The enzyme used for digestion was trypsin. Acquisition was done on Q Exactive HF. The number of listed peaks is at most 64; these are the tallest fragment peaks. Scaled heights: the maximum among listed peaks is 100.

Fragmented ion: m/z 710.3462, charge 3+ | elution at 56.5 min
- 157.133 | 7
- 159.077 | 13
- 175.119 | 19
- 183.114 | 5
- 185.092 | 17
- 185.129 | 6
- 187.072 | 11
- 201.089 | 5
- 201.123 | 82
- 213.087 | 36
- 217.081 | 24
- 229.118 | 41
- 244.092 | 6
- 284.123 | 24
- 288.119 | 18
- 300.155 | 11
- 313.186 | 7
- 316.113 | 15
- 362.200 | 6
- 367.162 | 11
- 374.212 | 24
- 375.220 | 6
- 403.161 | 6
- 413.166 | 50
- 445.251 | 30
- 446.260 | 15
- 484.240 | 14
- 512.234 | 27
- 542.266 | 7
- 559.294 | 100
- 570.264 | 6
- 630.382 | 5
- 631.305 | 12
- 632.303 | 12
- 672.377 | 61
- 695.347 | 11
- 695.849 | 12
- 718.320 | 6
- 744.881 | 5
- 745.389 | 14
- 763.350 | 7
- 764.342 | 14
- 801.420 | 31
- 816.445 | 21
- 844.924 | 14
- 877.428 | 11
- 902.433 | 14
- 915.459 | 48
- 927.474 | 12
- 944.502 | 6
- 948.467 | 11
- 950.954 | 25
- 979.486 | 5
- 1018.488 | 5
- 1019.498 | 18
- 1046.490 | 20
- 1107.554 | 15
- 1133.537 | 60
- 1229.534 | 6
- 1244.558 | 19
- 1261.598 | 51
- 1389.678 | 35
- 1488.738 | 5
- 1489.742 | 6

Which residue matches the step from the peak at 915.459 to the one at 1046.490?
Measured gap 131.031 versus residue mass 131.040: a match to methionine (M).

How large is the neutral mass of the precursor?
The calculation (m/z − 1.00728) × 3 returns 2128.017 Da.

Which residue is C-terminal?
Arginine (R).

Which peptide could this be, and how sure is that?
  VEPDAEVKQSMNEINAAQR, probability 99%

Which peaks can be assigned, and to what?
175.119 = y1, 374.212 = y3, 445.251 = y4, 559.294 = y5, 672.377 = y6, 801.420 = y7, 915.459 = y8, 1046.490 = y9, 1133.537 = y10, 1261.598 = y11, 631.305 = y11^2+, 1389.678 = y12, 695.347 = y12^2+, 1488.738 = y13, 744.881 = y13^2+, 844.924 = y15^2+, 902.433 = y16^2+, 950.954 = y17^2+, 229.118 = b2, 512.234 = b5, 542.266 = b10^2+, 1244.558 = y11-NH3, 979.486 = b9-NH3, 201.123 = a2, 484.240 = a5, 159.077 = int DA-CO, 185.092 = int PD-CO, 187.072 = int DA, 213.087 = int PD, 244.092 = int NE, 284.123 = int PDA, 300.155 = int AEV, 316.113 = int DAE, 413.166 = int EPDA, 695.849 = y12^2+ iso1, 1489.742 = y13 iso1

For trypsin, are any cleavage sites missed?
1 altogether: after K8.

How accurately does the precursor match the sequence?
The calculated m/z comes out at 710.3479, for an error of -2.4 ppm.

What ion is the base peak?
m/z 559.294 corresponds to y5, i.e. the last 5 residues (NAAQR), charge 1+.

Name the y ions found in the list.
y1, y3, y4, y5, y6, y7, y8, y9, y10, y11, y12, y13, y15, y16 and y17.